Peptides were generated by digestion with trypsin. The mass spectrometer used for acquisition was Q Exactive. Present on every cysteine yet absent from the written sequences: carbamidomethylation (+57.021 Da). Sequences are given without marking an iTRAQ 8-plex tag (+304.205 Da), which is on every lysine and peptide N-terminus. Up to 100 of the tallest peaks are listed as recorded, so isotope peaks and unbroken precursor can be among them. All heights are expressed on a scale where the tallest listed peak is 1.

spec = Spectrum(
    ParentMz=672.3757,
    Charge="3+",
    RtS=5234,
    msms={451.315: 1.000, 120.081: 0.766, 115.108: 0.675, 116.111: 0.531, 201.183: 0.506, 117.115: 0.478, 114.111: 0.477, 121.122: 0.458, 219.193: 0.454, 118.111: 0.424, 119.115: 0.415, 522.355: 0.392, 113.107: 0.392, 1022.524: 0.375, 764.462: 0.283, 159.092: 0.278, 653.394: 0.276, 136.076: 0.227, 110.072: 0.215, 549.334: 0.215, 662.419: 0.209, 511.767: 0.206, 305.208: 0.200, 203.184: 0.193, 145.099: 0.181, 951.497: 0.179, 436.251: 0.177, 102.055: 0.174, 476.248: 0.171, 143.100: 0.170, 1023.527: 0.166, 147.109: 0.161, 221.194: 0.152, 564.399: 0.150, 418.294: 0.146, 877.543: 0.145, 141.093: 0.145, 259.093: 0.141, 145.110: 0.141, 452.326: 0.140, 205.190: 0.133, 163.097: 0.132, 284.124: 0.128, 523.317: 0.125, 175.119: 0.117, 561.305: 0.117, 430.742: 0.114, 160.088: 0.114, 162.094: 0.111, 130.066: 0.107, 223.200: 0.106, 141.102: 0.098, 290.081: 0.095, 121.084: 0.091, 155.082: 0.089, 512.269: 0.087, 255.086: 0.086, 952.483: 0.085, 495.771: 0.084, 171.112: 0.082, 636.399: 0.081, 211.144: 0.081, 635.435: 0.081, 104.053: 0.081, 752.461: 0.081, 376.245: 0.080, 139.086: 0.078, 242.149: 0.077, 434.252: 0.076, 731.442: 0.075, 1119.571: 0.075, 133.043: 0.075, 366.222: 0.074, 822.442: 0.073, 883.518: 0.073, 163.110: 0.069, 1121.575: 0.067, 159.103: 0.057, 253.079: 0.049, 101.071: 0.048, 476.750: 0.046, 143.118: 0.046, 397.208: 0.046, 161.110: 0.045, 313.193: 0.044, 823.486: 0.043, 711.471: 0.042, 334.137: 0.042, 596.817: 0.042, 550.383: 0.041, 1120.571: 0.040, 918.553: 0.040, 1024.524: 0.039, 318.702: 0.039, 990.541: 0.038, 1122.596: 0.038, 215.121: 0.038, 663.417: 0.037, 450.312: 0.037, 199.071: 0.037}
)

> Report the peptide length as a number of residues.
Length: 13 residues.

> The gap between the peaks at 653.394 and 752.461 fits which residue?
The residue matching the gap of 99.067 is valine (V), residue mass 99.068.

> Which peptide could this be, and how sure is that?
  MLLCEAVAAVMAK: 99%

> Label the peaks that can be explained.
102.06 → immonium E
104.05 → immonium M
113.11 → reporter ion
114.11 → reporter ion
115.11 → reporter ion
116.11 → reporter ion
117.12 → reporter ion
118.11 → reporter ion
119.12 → reporter ion
121.12 → reporter ion
133.04 → immonium C(cam)
242.15 → internal AVA
436.25 → b1
451.32 → y1
522.36 → y2
549.33 → b2
653.39 → y3
662.42 → b3
663.42 → b3 isotope
752.46 → y4
822.44 → b4
951.50 → b5
1022.52 → b6
1023.53 → b6 isotope
1024.52 → b6 2nd isotope

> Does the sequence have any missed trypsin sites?
None.

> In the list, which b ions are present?
b1, b2, b3, b4, b5 and b6.